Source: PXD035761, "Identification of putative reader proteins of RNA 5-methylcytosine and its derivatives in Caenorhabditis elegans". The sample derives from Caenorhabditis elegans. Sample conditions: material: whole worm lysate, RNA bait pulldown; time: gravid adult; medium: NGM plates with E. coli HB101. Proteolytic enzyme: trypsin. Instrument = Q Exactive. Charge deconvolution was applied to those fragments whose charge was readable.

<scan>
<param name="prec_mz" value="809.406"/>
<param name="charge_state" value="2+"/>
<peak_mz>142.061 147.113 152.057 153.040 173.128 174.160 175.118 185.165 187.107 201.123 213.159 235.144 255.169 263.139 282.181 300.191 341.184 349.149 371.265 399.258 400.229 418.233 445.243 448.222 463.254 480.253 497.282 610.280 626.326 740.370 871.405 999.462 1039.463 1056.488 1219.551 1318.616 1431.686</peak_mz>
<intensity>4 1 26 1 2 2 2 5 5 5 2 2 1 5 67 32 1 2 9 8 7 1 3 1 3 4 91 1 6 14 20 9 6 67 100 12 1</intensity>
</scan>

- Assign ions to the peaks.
  173.128 (internal-SL-CO); 175.118 (y1+); 185.165 (internal-LV-CO); 187.107 (b2+); 201.123 (internal-SL); 213.159 (internal-LV); 235.144 (internal-VY-CO); 263.139 (internal-VY); 282.181 (b3-H2O+); 300.191 (b3+); 349.149 (internal-YGQ); 371.265 (a4+); 399.258 (b4+); 400.229 (y4+); 463.254 (internal-SLVY); 480.253 (y5-NH3+); 497.282 (y5+); 610.280 (y11++); 626.326 (y6+); 740.370 (y7+); 871.405 (y8+); 999.462 (y9+); 1039.463 (y10-NH3+); 1056.488 (y10+); 1219.551 (y11+); 1318.616 (y12+)

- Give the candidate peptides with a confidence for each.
  VSLVYGQMNEPPGAR
ID confidence: high

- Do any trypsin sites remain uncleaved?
  Missed cleavages: none.